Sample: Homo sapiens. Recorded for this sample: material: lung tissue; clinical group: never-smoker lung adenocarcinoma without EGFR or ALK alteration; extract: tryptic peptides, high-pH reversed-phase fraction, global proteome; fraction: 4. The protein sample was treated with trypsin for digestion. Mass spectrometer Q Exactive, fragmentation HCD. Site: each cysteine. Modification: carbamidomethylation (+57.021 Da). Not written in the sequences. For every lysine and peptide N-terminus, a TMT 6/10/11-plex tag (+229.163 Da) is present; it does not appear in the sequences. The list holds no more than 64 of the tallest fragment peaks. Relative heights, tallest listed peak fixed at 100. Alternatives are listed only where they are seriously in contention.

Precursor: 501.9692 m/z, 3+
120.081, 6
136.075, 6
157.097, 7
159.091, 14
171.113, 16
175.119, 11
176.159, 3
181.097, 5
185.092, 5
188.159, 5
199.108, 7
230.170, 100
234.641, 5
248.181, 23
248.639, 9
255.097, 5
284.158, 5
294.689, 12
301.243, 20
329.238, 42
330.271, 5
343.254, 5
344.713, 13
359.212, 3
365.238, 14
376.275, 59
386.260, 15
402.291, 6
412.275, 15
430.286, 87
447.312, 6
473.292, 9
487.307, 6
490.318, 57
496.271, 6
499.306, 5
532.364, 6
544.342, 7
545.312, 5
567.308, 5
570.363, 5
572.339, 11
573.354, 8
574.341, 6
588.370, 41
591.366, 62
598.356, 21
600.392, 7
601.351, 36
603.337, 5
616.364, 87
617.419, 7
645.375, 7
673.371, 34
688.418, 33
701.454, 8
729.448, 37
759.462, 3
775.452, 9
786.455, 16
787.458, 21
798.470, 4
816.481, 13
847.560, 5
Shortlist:
1. VTWLSPTNK | 0.99
Monoisotopic mass: 1502.8863 Da
Precursor error: -0.3 ppm
Bonds covered: 8 of 8
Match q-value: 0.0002
Protein: Matrix-remodeling-associated protein 5 (MXRA5, Q9NR99)
Species: Homo sapiens
Order taken from the database: none
Annotated peaks: 157.097 internal SP-CO, 159.091 Imm-W, 171.113 internal PT-CO, 181.097 internal PT-H2O, 185.092 internal SP, 199.108 internal PT, 230.170 cleaved tag, 301.243 a1, 329.238 b1, 344.713 y4²⁺, 376.275 y1, 402.291 a2, 412.275 b2-H2O, 430.286 b2, 473.292 y2-NH3, 490.318 y2, 573.354 y3-H2O, 574.341 y3-NH3, 588.370 a3, 591.366 y3, 598.356 b3-H2O, 616.364 b3, 688.418 y4, 701.454 a4, 729.448 b4, 775.452 y5, 798.470 b5-H2O, 816.481 b5